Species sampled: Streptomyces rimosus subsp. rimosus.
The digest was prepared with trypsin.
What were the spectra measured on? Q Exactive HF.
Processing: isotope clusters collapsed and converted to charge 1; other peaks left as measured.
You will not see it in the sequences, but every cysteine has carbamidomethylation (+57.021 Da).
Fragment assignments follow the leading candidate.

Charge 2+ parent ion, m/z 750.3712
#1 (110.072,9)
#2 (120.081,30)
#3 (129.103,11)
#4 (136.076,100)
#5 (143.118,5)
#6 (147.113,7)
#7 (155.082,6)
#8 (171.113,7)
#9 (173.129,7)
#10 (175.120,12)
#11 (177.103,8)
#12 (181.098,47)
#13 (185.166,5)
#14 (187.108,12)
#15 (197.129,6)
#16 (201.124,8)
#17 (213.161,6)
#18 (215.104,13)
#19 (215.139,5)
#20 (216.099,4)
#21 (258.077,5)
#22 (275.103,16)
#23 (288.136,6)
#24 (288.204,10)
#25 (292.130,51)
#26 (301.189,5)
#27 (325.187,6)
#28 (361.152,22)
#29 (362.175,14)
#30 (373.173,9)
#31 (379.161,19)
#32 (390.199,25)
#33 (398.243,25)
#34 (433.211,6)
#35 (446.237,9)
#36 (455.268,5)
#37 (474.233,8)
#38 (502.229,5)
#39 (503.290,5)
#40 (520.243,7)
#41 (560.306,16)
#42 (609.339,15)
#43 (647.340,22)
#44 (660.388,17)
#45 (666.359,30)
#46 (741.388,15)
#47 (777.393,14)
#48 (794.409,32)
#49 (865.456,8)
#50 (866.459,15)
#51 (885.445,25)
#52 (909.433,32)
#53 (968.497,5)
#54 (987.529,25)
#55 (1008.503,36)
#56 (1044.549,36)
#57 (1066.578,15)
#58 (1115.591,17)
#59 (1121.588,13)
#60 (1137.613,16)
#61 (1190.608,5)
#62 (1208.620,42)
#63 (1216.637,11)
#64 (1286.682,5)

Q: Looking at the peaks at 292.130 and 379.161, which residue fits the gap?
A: The separation is 87.031, consistent with serine (S) at residue mass 87.032.

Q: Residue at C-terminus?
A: Lysine [K].

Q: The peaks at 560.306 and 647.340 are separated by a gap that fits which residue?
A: Measured gap 87.034 versus residue mass 87.032: a match to serine (S).

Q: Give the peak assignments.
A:
147.113	y1
390.199	y3
560.306	y5
647.340	y6
794.409	y7
909.433	y8
1008.503	y9
1121.588	y10
1208.620	y11
292.130	b2
379.161	b3
129.103	y1-H2O
373.173	y3-NH3
1190.608	y11-H2O
275.103	b2-NH3
361.152	b3-H2O
474.233	b4-H2O
143.118	internal GI-CO
171.113	internal GI
173.129	internal SI-CO
185.166	internal IV-CO
187.108	internal VD-CO
201.124	internal SI
213.161	internal IV
215.104	internal VD
216.099	internal QS
362.175	internal VDF
120.081	imm. F
136.076	imm. Y

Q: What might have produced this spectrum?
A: YQSIVDFSGINEK, near certain

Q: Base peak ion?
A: m/z 136.076 represents imm. Y, namely the immonium ion of tyrosine.

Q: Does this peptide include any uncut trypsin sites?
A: No.